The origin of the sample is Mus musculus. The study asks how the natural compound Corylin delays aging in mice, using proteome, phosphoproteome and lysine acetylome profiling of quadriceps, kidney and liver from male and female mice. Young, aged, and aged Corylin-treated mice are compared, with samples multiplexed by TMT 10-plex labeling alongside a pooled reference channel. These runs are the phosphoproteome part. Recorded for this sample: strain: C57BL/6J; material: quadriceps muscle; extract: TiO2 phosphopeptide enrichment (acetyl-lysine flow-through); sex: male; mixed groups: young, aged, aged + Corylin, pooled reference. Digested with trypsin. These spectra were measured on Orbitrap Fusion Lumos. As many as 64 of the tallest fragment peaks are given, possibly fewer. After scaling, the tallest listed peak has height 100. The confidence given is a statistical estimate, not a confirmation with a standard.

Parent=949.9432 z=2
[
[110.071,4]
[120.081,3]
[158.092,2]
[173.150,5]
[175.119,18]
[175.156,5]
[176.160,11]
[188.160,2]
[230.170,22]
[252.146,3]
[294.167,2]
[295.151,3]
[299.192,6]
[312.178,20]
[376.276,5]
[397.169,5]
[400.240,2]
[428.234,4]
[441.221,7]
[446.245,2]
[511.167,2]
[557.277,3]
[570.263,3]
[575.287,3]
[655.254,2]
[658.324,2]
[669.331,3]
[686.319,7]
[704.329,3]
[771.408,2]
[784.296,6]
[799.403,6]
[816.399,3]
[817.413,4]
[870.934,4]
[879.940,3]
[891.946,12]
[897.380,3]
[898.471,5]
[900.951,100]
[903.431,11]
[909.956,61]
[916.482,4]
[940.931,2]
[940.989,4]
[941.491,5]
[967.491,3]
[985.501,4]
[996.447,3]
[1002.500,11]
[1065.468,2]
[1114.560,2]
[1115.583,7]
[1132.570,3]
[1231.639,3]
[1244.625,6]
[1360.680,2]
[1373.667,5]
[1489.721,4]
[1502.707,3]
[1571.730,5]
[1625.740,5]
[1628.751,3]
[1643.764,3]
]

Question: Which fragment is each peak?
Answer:
* 110.071 = H immonium
* 120.081 = F immonium
* 158.092 = y1-NH3
* 175.119 = y1
* 230.170 = whole tag
* 294.167 = y2-H2O
* 295.151 = y2-NH3
* 312.178 = y2
* 397.169 = b1
* 428.234 = b2-H3PO4
* 441.221 = y3
* 557.277 = b3-H3PO4
* 570.263 = y4
* 655.254 = b3
* 669.331 = y5
* 686.319 = b4-H3PO4
* 784.296 = b4
* 799.403 = b5-H3PO4
* 816.399 = y6
* 897.380 = b5
* 898.471 = b6-H3PO4
* 900.951 = precursor-H3PO4++
* 903.431 = y7
* 940.931 = precursor-H2O++
* 985.501 = b7-H3PO4
* 996.447 = b6
* 1002.500 = y8
* 1065.468 = b7-H2O
* 1115.583 = y9
* 1132.570 = b8-H3PO4
* 1231.639 = b9-H3PO4
* 1244.625 = y10
* 1360.680 = b10-H3PO4
* 1373.667 = y11
* 1489.721 = b11-H3PO4
* 1502.707 = y12

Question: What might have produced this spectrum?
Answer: (tmt)-S(ph)EEEIVSFVEEHR
Posterior probability: 99%

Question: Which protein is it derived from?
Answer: Calsequestrin-1 (Casq1, O09165), residues 248 to 260.

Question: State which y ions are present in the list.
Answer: y1, y2, y3, y4, y5, y6, y7, y8, y9, y10, y11 and y12.